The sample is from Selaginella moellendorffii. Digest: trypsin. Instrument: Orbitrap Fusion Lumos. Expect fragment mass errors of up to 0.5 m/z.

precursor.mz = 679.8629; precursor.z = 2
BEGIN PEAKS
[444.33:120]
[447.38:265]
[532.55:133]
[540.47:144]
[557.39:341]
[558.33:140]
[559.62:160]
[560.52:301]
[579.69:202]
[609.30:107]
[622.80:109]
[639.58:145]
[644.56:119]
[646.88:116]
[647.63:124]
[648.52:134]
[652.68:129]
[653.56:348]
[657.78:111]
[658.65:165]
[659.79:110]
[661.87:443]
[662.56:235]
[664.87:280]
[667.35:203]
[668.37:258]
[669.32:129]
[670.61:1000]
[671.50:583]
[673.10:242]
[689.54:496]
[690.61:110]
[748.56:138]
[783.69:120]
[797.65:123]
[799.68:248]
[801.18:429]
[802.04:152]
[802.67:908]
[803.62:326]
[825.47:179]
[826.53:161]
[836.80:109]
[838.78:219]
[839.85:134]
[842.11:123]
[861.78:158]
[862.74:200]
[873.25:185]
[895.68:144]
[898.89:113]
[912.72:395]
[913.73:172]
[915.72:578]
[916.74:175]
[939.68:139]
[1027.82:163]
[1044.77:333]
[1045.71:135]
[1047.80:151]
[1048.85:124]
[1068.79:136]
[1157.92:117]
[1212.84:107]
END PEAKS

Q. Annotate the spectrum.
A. 447.38 y4 | 560.52 y5 | 689.54 y6 | 802.67 y7 | 915.72 y8 | 1044.77 y9 | 1157.92 y10 | 579.69 y10^2 | 444.33 b4 | 557.39 b5 | 670.61 b6 | 799.68 b7 | 912.72 b8 | 1027.82 b9 | 1212.84 b11 | 540.47 b5-NH3 | 653.56 b6-NH3 | 895.68 b8-NH3 | 558.33 b5 M+1 | 690.61 y6 M+1 | 803.62 y7 M+1 | 913.73 b8 M+1 | 916.74 y8 M+1 | 1045.71 y9 M+1

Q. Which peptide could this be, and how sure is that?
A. SNLEILELDNAK
Reliability: 0.99